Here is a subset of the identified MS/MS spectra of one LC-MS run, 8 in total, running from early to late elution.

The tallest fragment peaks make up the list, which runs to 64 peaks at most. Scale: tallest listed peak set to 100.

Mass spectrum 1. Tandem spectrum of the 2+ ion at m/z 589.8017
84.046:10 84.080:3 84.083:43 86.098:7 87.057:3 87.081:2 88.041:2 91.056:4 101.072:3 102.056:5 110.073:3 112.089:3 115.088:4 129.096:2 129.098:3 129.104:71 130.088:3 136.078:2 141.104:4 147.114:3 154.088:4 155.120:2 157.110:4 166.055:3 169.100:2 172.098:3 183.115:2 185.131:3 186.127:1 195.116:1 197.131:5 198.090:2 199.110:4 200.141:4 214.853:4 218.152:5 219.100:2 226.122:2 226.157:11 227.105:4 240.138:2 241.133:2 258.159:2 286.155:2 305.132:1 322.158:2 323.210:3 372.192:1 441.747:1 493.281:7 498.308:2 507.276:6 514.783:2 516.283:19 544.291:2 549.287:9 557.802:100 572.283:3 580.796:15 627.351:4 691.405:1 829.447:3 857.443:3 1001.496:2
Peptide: REIVETERM[+15.9949] [probable, 90%]
Ions assigned: 166.055: y1 +M[+15.9949], 322.158: y2 +R, 286.155: b2 +RE, 498.308: b4 +IV, 627.351: b5 +E, 857.443: b7 +TE, 507.276: b8 2+ +R, 305.132: y2-NH3, 258.159: a2, 829.447: a7, 557.802: precursor-CH4SO 2+, 580.796: precursor-H2O 2+, 84.046: imm(E-H2O), 86.098: imm(L/I), 102.056: imm(E), 112.089: imm(R-NH3)

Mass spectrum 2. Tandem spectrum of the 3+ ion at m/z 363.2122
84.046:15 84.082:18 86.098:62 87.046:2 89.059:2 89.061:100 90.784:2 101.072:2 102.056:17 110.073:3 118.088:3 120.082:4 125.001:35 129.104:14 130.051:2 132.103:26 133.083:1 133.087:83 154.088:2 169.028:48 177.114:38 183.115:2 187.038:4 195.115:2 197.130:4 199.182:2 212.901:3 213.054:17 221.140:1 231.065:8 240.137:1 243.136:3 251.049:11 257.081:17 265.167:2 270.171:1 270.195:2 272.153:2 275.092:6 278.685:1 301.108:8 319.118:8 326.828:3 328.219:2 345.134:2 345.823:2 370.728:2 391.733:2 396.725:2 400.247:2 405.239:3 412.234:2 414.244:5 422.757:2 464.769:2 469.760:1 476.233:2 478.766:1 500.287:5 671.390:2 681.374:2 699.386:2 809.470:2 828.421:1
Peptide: KEARVVGSEL [probable, 90%]
Ions assigned: 132.103: y1 +L, 370.728: b7 2+, 414.244: b8 2+ +S, 478.766: b9 2+ +E, 243.136: y2-H2O, 240.137: b2-H2O, 809.470: b8-H2O, 405.239: b8-H2O 2+, 469.760: b9-H2O 2+, 84.046: imm(E-H2O), 84.082: imm(K-NH3), 86.098: imm(L/I), 102.056: imm(E)

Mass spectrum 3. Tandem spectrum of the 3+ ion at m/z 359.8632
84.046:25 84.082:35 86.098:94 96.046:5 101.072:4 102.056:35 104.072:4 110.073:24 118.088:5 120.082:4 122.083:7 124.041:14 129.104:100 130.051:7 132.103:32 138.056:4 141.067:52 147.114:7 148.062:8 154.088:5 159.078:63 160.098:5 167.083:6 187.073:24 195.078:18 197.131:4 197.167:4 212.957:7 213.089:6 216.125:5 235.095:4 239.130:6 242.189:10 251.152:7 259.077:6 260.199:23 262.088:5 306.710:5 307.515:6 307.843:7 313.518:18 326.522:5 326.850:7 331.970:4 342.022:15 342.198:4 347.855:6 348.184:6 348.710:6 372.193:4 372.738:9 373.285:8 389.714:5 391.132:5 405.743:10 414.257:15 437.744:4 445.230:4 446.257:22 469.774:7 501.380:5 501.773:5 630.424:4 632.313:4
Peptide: GEM[+15.9949]NEKIKL [secure, 99%]
Ions assigned: 132.103: y1 +L, 260.199: y2 +K, 373.285: y3 +I, 501.380: y4 +K, 630.424: y5 +E, 372.738: y6 2+ +N, 446.257: y7 2+ +M[+15.9949], 187.073: b2 +GE, 242.189: y2-H2O, 306.710: y5-H2O 2+, 414.257: y7-CH4SO 2+, 437.744: y7-NH3 2+, 501.773: y8-H2O 2+, 159.078: a2, 372.193: int NEK, 391.132: int EM[+15.9949]N, 84.046: imm(E-H2O), 84.082: imm(K-NH3), 86.098: imm(L/I), 102.056: imm(E)

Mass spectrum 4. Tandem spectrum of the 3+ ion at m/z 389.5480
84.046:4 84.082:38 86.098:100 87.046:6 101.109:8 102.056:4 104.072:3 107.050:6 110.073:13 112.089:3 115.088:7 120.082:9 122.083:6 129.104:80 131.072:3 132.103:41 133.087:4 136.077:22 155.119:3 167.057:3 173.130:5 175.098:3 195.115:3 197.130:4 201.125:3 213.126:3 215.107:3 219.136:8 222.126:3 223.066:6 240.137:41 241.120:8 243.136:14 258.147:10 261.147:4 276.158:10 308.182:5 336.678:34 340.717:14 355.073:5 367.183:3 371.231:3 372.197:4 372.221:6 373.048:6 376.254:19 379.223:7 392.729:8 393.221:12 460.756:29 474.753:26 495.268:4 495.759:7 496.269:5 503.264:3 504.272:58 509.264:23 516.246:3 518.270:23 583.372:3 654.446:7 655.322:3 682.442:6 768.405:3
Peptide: RETERIYSL [secure, 99%]
Ions assigned: 132.103: y1 +L, 219.136: y2 +S, 516.246: b4, 336.678: b5 2+ +R, 393.221: b6 2+ +I, 474.753: b7 2+ +Y, 518.270: b8 2+ +S, 201.125: y2-H2O, 655.322: b5-NH3, 768.405: b6-NH3, 509.264: b8-H2O 2+, 84.046: imm(E-H2O), 86.098: imm(L/I), 102.056: imm(E), 112.089: imm(R-NH3), 136.077: imm(Y)

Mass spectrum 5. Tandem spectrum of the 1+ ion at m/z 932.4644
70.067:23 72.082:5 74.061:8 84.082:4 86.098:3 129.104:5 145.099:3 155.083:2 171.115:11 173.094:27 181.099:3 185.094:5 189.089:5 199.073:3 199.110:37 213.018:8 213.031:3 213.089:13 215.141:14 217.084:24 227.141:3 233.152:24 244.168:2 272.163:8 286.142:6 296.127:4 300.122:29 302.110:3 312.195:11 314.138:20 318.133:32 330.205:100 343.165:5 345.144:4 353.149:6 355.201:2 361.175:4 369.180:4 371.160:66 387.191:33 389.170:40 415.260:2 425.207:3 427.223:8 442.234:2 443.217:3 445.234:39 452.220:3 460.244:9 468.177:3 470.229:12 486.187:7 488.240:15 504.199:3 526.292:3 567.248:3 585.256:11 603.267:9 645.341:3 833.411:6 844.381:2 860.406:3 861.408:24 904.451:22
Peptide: SETAVDPTL [secure, 99%]
Ions assigned: 233.152: y2 +TL, 330.205: y3 +P, 445.234: y4 +D, 217.084: b2 +SE, 318.133: b3 +T, 389.170: b4 +A, 488.240: b5 +V, 603.267: b6 +D, 215.141: y2-H2O, 312.195: y3-H2O, 427.223: y4-H2O, 526.292: y5-H2O, 371.160: b4-H2O, 470.229: b5-H2O, 585.256: b6-H2O, 189.089: a2, 361.175: a4, 460.244: a5, 145.099: int TA-CO, 155.083: int TA-H2O, 171.115: int AV, 173.094: int TA, 181.099: int PT-H2O, 185.094: int DP-CO, 199.110: int PT, 213.089: int DP, 272.163: int TAV, 286.142: int AVD, 296.127: int DPT-H2O, 314.138: int DPT, 387.191: int TAVD, 70.067: imm(P), 72.082: imm(V), 74.061: imm(T), 86.098: imm(L/I)

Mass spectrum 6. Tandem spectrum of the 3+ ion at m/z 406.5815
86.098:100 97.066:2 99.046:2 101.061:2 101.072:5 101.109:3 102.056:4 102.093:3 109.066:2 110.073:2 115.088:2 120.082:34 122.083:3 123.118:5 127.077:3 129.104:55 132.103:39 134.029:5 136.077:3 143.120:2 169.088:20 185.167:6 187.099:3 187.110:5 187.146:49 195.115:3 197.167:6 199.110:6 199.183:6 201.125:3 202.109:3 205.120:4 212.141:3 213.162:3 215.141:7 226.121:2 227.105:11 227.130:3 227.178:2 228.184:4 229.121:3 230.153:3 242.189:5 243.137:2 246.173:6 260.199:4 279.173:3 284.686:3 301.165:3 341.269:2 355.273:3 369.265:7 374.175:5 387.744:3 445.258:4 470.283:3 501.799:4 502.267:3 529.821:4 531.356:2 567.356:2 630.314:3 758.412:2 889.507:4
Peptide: KLLETKPEFL [probable, 90%]
Ions assigned: 132.103: y1 +L, 279.173: y2 +F, 242.189: b2 +KL, 355.273: b3 +L, 470.283: b8 2+, 567.356: b5-H2O, 101.109: a1, 374.175: int PEF, 502.267: int KPEF, 86.098: imm(L/I), 102.056: imm(E), 120.082: imm(F)

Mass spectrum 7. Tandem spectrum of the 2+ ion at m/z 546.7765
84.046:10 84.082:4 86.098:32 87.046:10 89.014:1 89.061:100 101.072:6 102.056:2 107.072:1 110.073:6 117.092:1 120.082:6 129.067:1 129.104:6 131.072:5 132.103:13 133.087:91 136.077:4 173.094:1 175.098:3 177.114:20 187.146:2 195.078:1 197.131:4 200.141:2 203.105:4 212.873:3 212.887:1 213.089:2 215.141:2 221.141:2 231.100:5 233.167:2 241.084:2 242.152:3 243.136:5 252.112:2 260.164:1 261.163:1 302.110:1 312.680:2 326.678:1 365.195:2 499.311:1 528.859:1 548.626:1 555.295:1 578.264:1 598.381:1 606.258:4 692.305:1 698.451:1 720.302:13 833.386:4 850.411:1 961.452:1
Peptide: [-17.0265]-QEDIHNLQL [secure, 99%]
Ions assigned: 132.103: y1 +L, 260.164: y2 +Q, 312.680: y5 2+ +HNL, 241.084: b2 +[-17.0265]-QE, 606.258: b5 +DIH, 720.302: b6 +N, 833.386: b7 +L, 961.452: b8 +Q, 242.152: y2-H2O, 243.136: y2-NH3, 84.046: a1, 213.089: a2, 578.264: a5, 692.305: a6, 365.195: int IHN, 86.098: imm(L/I), 101.072: imm(Q), 102.056: imm(E), 110.073: imm(H)

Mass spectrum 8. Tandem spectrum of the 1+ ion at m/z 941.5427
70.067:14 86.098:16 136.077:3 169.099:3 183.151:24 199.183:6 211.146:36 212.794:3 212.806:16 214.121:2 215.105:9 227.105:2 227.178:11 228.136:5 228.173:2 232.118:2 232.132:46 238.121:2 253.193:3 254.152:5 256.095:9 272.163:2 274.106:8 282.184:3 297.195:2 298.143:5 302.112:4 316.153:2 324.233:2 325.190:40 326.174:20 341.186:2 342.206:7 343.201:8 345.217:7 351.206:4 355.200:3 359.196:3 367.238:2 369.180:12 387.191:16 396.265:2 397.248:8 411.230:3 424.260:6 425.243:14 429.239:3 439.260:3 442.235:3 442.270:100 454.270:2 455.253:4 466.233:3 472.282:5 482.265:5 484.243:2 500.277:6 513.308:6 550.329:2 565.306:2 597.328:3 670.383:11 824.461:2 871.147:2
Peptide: LLDSAPLNV [secure, 99%]
Ions assigned: 232.132: y2 +NV, 345.217: y3 +L, 442.270: y4 +P, 513.308: y5 +A, 227.178: b2 +LL, 342.206: b3 +D, 429.239: b4 +S, 500.277: b5 +A, 597.328: b6 +P, 824.461: b8 +LN, 214.121: y2-H2O, 424.260: y4-H2O, 425.243: y4-NH3, 411.230: b4-H2O, 482.265: b5-H2O, 199.183: a2, 472.282: a5, 169.099: int AP, 183.151: int PL-CO, 211.146: int PL, 228.136: int LN, 256.095: int DSA-H2O, 274.106: int DSA, 282.184: int APL, 298.143: int LDS-H2O, 316.153: int LDS, 325.190: int PLN, 387.191: int LDSA, 70.067: imm(P), 86.098: imm(L/I)

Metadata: The sample was sourced from Homo sapiens. Sample details: strain: HAP1; material: cultured cells; extract: HLA class I immunopeptides (W6/32 immunoprecipitation). Digestion: none; peptides measured without protease treatment. MS instrument: Q Exactive HF | fragmentation: HCD.